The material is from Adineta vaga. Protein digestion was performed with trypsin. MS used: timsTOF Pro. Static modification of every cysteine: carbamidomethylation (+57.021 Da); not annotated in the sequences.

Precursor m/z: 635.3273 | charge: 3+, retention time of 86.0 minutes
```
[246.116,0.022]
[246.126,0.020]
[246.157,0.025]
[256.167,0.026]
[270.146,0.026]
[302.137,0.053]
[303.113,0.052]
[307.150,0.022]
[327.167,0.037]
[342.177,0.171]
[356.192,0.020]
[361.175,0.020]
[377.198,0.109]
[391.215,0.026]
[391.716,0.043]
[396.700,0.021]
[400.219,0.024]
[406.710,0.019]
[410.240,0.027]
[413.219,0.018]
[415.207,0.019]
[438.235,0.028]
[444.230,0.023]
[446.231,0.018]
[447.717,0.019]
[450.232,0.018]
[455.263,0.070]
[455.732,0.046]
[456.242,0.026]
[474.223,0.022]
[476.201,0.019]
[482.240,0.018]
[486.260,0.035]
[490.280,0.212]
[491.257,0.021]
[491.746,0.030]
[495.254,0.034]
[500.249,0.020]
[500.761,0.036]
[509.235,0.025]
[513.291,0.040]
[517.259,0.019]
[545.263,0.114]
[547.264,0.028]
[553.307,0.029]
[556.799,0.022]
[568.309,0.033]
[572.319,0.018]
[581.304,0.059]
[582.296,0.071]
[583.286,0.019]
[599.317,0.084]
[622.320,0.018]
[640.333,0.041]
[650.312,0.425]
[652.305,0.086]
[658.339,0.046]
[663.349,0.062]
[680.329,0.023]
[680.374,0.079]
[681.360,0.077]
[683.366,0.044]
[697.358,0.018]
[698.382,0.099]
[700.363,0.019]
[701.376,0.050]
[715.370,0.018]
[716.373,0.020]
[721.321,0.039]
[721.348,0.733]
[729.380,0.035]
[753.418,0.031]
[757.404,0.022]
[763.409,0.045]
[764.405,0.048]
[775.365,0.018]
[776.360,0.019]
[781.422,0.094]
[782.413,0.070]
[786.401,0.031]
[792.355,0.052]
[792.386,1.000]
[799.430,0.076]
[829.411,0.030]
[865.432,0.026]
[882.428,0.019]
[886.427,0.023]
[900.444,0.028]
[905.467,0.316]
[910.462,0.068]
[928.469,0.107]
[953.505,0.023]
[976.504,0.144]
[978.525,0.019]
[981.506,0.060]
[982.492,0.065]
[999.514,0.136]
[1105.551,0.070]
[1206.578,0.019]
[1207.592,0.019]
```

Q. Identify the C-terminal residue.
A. Residue: arginine (R).

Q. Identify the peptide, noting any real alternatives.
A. VNQIGSVTEAIAACIMAR
P(correct): 0.99
Close rivals: none found

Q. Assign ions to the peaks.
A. 792.386 -> y7, 721.348 -> y6, 650.312 -> y5, 905.467 -> y8, 490.280 -> y4, 342.177 -> b3, 976.504 -> y9, 999.514 -> b10, 377.198 -> y3, 928.469 -> b9, 698.382 -> b7, 781.422 -> b8-H2O, 599.317 -> b6, 680.374 -> b7-H2O, 681.360 -> b7-NH3, 799.430 -> b8, 582.296 -> b6-NH3, 455.263 -> b4, 1105.551 -> y10, 782.413 -> b8-NH3, 910.462 -> b9-H2O, 982.492 -> b10-NH3, 981.506 -> b10-H2O, 581.304 -> b6-H2O, 302.137 -> internal-TEA, 303.113 -> internal-AAC, 495.254 -> b5-NH3, 438.235 -> b4-NH3, 256.167 -> internal-AIA, 246.157 -> y2, 396.700 -> y7^2, 361.175 -> y6^2, 356.192 -> internal-NQI, 1206.578 -> y11, 476.201 -> internal-ACIM, 775.365 -> y7-NH3

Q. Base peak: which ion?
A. m/z 792.386 represents y7, namely the last 7 residues (AACIMAR), charge 1+.

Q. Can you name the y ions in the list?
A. y2, y3, y4, y5, y6, y7, y8, y9, y10 and y11.